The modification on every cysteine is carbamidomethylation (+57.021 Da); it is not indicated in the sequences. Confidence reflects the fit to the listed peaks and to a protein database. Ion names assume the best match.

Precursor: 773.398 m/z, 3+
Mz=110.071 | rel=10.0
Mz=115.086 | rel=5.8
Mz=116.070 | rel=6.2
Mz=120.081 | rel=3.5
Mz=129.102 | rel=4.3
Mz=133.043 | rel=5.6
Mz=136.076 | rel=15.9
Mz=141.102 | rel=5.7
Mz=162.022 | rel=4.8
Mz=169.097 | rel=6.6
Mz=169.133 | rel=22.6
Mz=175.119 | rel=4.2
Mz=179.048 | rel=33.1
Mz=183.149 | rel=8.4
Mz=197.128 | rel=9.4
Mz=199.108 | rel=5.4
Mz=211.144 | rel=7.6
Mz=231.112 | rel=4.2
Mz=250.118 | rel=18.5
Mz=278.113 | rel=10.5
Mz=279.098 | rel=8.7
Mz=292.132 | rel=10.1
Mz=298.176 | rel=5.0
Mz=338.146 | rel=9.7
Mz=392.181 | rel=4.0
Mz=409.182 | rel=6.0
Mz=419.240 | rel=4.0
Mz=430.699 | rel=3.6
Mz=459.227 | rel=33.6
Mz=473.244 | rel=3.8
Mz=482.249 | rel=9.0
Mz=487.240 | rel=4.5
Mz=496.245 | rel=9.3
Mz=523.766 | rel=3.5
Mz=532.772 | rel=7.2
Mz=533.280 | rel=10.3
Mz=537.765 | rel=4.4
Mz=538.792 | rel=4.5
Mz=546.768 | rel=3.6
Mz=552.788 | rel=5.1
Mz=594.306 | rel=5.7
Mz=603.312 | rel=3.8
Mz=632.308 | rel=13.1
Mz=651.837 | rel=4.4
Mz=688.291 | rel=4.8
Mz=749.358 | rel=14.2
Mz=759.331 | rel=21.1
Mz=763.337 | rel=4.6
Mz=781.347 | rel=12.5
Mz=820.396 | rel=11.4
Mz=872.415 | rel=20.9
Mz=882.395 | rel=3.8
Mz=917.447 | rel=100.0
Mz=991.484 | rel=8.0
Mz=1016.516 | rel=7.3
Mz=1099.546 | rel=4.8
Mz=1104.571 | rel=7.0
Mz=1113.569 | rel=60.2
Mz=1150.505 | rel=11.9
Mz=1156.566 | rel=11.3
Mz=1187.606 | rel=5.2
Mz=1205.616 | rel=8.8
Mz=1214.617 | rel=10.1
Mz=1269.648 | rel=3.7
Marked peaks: 110.07 = H immonium; 120.08 = F immonium; 141.10 = PA-CO internal; 169.10 = PA internal; 169.13 = PV-CO internal; 175.12 = y1; 183.15 = PL-CO internal; 197.13 = PV internal; 199.11 = TP internal; 211.14 = PL internal; 298.18 = TPV internal; 338.15 = b3; 409.18 = b4; 419.24 = y3; 430.70 = b8-H2O^2; 459.23 = y8^2; 487.24 = b9-H2O^2; 496.25 = b9^2; 533.28 = y4; 552.79 = b10^2; 594.31 = b11-H2O^2; 603.31 = b11^2; 651.84 = b12^2; 749.36 = y6; 763.34 = b7-H2O; 781.35 = b7; 820.40 = y7; 917.45 = y8; 991.48 = b9; 1016.52 = y9; 1104.57 = b10; 1113.57 = y10; 1187.61 = b11-H2O; 1205.62 = b11; 1214.62 = y11
Possible identities:
  EAHAKEDPLLTPVPASENPFR - 0.99
Cleavages seen: 13 of 20 | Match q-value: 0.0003 | From protein: Guanine nucleotide-binding protein G(I)/G(S)/G(O) subunit gamma-2 (GNG2, P63212) | Protein positions: 42-62 | Measured neutral mass: 2317.172 Da | Cleavage: one end was not made by the enzyme

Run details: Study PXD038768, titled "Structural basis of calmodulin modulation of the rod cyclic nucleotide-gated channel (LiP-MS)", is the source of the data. organism=Bos taurus. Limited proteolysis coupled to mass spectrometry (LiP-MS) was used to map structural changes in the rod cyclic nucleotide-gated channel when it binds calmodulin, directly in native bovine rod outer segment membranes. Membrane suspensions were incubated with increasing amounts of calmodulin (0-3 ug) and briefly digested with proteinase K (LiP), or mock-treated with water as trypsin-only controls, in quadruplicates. Recorded for this sample: material: rod outer segment membranes. The protease here was trypsin. Measured on Orbitrap Exploris 480 (HCD).